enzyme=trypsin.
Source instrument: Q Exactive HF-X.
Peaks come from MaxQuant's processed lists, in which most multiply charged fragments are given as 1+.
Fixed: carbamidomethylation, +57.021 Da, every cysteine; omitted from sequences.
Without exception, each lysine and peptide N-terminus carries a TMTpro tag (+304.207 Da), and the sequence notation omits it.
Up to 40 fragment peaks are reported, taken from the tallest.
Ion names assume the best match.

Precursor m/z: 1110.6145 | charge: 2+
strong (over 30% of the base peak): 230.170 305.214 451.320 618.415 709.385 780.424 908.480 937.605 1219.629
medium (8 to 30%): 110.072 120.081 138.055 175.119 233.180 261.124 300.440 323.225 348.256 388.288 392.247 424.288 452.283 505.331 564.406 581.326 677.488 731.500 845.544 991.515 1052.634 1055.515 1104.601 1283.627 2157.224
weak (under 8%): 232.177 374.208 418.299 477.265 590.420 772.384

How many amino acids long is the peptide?
Peptide length = 13 residues.

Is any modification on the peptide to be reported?
Yes. Modification(s): oxidation on M6.

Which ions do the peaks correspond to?
imm. F = 120.08 | internal PY = 261.12 | tag ion = 305.21 | internal PYL = 374.21 | a1 = 424.29 | y1 = 451.32 | b1 = 452.28 | y2 = 564.41 | b2 = 581.33 | y3 = 677.49 | b3 = 709.39 | b4 = 780.42 | b5 = 908.48 | y5 = 937.61 | b6-CH4SO = 991.52 | y6 = 1052.63 | b6 = 1055.52 | b7-CH4SO = 1104.60 | b8-CH4SO = 1219.63 | b8 = 1283.63

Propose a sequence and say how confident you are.
FEQAQM[+15.9949]LDPYLIK (99%)

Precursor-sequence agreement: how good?
The mass error is -0.6 ppm, as the calculated m/z is 1110.6151.

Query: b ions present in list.
b1, b2, b3, b4, b5, b6 and b8.

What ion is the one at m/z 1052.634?
The peak at m/z 1052.634 is y6: the last 6 residues (DPYLIK), charge 1+.

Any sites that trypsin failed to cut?
None.